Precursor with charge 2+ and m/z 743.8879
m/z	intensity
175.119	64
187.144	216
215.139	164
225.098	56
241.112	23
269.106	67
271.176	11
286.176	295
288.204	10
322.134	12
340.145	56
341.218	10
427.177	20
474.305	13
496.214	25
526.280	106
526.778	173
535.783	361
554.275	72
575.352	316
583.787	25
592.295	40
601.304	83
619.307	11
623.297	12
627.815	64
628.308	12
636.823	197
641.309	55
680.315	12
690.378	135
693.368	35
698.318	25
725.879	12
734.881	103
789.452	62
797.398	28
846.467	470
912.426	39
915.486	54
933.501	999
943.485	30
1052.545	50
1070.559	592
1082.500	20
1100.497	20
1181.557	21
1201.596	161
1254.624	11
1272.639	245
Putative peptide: TIAMHSGVDTSVLR
Estimated confidence: near certain, 99%
Precursor mass error: +0.2 ppm; Cleavages seen: 13 of 13; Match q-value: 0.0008; Protein: Sestrin-2 (SESN2, P58004); Location: 377-390; Protein's organism: Homo sapiens; Observed mass: 1485.761 Da; Residues the ladder does not order: none
Annotation: y_1 at 175.119, y_2 at 288.204, y_4 at 474.305, y_5 at 575.352, y_6 at 690.378, y_7 at 789.452, y_8 at 846.467, y_9 at 933.501, y_10 at 1070.559, y_10++ at 535.783, y_11 at 1201.596, y_11++ at 601.304, y_12 at 1272.639, y_12++ at 636.823, y_13++ at 693.368, b_2 at 215.139, b_3 at 286.176, b_5 at 554.275, b_6 at 641.309, b_8 at 797.398, b_9 at 912.426, b_11 at 1100.497, y_2-NH3 at 271.176, y_9-H2O at 915.486, y_10-H2O at 1052.545, y_10-H2O++ at 526.778, y_11-H2O++ at 592.295, y_12-H2O at 1254.624, y_12-H2O++ at 627.815, y_12-NH3++ at 628.308, b_6-H2O at 623.297, b_7-H2O at 680.315, b_11-H2O at 1082.500, b_12-H2O at 1181.557, a_2 at 187.144, a_5 at 526.280, parent-H2O++ at 734.881, int. HS at 225.098, int. MH-CO at 241.112, int. MH at 269.106, int. AMH at 340.145, int. AMHS at 427.177

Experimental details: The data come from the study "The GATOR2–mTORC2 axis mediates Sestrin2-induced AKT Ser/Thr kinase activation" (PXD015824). Species sampled: Homo sapiens. The sample: strain: HepG2; material: cell lysate; extract: anti-Flag pull-down; time: 24 h after adenovirus. The enzyme used for digestion was trypsin. The mass spectrometer used was Orbitrap Fusion, with HCD as the fragmentation method.